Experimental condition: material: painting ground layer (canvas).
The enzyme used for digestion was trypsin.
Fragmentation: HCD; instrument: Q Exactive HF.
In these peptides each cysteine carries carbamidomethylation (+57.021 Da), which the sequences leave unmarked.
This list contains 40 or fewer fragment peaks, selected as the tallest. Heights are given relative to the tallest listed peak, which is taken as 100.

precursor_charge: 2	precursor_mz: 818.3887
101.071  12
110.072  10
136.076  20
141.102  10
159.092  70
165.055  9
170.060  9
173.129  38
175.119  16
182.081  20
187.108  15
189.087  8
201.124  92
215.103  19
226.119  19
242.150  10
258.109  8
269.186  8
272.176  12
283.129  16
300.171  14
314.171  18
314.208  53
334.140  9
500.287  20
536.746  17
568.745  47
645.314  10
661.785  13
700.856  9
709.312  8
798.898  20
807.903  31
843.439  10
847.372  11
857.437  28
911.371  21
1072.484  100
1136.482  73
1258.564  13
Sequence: SIIWPQSDCQVM(ox)R
Conf.: 0.99
Could also be: none found
Mods: oxidation on M12 | Chemical formula: C69H110N20O22S2 | Observed mass: 1634.763 Da | Peptide ends: one end was not made by the enzyme | Stretches of unproven order: S1-I2, P5-Q6, S7-D8, C9-M12
Ion assignments: y1+ (175.119), y5+ (709.312), y7+ (911.371), y9+ (1136.482), y9++ (568.745), y10++ (661.785), b2+ (201.124), b3+ (314.208), b4+ (500.287), y5-CH4SO+ (645.314), y7-CH4SO+ (847.372), y9-CH4SO+ (1072.484), y9-CH4SO++ (536.746), y10-CH4SO+ (1258.564), a2+ (173.129), int(PQ) (226.119), int(IW-CO) (272.176), int(IW) (300.171), immonium Q (101.071), immonium W (159.092)